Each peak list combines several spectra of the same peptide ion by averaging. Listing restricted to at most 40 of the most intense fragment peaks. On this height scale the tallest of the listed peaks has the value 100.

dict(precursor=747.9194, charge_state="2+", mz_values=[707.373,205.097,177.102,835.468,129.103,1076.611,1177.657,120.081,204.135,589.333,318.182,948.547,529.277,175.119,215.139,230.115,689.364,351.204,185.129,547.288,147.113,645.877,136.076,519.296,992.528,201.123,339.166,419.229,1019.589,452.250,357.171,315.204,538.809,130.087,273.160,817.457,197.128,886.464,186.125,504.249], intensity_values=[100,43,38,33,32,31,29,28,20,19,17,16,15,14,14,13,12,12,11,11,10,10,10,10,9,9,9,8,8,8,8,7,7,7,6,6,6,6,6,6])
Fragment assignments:
- y1, 147.113
- y2, 204.135
- y3, 351.204
- y4, 452.250
- y7, 707.373
- y8, 835.468
- y9, 948.547
- y10, 1019.589
- y11, 1076.611
- y11++, 538.809
- y12, 1177.657
- y12++, 589.333
- y13++, 645.877
- b2, 205.097
- b3, 318.182
- b4, 419.229
- b6, 547.288
- y1-H2O, 129.103
- y1-NH3, 130.087
- y2-H2O, 186.125
- y7-H2O, 689.364
- y8-H2O, 817.457
- b6-H2O, 529.277
- a2, 177.102
- a6, 519.296
- int AI, 185.129
- int LT-H2O, 197.128
- int LT, 215.139
- int TGA, 230.115
- int PGTT, 357.171
- int PGTTF, 504.249
- imm. F, 120.081
Proposed sequence: GFLTGAIKPGTTFGK
How sure: high, 99%
Mods: none
Elemental formula: C70H111N17O19
Monoisotopic mass: 1493.8242 Da
Intensity explained: 89%
Cleavages seen: 11 of 14
Residues the ladder does not order: G1-F2, P9-T11

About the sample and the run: This one is from Escherichia coli. Fragmentation: HCD.